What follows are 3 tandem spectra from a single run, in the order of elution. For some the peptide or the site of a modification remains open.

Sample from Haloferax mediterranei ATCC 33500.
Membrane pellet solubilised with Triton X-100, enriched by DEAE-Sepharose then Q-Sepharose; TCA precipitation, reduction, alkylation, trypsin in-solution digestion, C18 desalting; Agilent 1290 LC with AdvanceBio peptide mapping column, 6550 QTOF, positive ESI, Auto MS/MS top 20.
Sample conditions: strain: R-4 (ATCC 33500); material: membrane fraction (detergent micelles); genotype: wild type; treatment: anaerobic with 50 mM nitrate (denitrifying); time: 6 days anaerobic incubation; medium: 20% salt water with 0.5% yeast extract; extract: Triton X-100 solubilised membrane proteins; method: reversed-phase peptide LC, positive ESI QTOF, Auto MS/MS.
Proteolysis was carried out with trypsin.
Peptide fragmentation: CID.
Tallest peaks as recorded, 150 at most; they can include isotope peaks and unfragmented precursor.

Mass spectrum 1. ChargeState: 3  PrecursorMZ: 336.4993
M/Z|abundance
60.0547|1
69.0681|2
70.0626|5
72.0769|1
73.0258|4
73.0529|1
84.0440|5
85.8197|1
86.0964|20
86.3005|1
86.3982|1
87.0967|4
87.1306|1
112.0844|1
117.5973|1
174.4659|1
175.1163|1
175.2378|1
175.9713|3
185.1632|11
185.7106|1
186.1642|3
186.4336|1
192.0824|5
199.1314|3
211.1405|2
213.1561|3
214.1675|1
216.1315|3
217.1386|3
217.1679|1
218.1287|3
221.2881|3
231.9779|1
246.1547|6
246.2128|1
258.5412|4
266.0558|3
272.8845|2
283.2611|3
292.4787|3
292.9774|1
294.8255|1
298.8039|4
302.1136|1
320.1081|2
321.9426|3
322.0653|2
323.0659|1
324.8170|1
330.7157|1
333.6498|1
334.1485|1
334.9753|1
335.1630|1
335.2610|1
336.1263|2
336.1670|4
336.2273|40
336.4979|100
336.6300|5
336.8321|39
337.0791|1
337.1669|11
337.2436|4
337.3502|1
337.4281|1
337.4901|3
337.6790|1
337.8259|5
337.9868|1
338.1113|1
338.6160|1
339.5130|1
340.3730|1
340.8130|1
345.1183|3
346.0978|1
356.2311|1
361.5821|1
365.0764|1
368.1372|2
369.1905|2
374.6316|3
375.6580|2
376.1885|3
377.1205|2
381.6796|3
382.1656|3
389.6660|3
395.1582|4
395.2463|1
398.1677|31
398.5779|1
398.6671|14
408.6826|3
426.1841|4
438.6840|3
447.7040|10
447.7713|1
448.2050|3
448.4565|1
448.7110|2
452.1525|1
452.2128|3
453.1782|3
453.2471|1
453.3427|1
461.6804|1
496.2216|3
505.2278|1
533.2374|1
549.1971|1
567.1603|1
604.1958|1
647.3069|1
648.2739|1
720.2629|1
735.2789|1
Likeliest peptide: IVPIEGDAR, carrying a calcium ion in place of two protons (+37.947 Da) at an undetermined site
Probability correct: 0.70
Alternative assignments: -
Matched peaks:
ion	m/z
y1	175.1163
y2	246.1547
y7++	398.1677
y8++	447.7040
y8+++	298.8039
b2	213.1561
b6	647.3069
a2	185.1632
precursor+++	336.4979
imm P	70.0626
imm L/I	86.0964
a2 13C	186.1642
precursor+++ 13C	336.8321
precursor+++ 13C2	337.1669
y7++ 13C	398.6671
y8++ 13C	448.2050
y8++ 13C2	448.7110

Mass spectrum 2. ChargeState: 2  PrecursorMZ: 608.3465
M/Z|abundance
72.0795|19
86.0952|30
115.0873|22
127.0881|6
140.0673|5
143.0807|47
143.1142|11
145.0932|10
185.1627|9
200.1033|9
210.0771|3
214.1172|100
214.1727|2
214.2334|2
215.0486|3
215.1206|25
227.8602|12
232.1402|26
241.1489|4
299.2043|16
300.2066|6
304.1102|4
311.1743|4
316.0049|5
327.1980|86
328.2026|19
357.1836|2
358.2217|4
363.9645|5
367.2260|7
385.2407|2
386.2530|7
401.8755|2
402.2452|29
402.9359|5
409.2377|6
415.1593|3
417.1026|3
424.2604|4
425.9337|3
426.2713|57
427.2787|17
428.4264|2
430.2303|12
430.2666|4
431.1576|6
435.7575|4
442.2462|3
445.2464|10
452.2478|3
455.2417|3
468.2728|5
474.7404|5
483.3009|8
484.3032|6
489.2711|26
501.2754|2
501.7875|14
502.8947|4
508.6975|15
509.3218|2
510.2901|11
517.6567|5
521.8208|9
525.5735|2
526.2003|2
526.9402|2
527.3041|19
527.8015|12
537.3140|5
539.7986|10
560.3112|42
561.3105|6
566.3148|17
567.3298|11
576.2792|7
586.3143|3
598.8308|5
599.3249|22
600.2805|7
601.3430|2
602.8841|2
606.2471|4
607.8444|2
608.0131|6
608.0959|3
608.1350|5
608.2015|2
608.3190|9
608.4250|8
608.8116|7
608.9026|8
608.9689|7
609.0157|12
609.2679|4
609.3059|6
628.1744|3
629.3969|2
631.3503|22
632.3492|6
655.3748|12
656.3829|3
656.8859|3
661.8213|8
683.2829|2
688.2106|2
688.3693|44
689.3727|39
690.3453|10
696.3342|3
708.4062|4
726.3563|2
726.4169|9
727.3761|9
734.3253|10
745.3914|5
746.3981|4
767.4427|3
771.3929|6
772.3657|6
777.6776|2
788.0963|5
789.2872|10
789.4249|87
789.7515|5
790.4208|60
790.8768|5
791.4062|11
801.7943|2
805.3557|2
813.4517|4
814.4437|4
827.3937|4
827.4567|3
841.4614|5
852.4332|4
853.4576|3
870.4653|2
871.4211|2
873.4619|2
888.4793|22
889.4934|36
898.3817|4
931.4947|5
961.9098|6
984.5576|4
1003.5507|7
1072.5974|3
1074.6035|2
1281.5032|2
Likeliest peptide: unassigned

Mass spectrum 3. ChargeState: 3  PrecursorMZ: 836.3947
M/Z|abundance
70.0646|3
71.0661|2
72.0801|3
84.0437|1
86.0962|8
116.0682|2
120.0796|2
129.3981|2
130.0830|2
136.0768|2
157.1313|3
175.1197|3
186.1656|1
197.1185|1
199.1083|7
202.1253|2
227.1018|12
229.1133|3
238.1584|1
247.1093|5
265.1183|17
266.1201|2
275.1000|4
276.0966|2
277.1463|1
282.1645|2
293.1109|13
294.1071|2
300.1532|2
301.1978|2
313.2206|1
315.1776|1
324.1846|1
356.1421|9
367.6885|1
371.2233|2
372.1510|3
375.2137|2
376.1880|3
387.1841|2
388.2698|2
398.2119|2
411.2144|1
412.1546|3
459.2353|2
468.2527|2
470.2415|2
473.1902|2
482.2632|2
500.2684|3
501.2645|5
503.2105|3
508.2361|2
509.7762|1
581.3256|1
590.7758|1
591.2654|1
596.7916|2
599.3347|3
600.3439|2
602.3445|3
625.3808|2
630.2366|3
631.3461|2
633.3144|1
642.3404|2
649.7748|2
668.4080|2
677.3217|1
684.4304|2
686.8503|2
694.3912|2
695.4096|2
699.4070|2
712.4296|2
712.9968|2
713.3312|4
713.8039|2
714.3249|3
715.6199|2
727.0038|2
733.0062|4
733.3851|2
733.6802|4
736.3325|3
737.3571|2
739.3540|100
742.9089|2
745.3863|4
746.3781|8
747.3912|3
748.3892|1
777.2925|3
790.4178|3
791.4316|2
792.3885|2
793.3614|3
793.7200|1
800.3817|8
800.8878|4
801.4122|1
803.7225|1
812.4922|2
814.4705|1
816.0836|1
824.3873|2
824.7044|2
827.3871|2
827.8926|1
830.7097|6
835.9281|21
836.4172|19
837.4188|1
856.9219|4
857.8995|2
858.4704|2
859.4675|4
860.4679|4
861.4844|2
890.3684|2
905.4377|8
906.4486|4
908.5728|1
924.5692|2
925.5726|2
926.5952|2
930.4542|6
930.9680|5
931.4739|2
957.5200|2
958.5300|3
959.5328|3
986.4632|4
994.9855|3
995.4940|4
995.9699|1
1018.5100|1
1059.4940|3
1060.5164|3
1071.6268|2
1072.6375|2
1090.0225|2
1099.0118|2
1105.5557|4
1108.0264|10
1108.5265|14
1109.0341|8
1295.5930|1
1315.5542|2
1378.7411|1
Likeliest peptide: unknown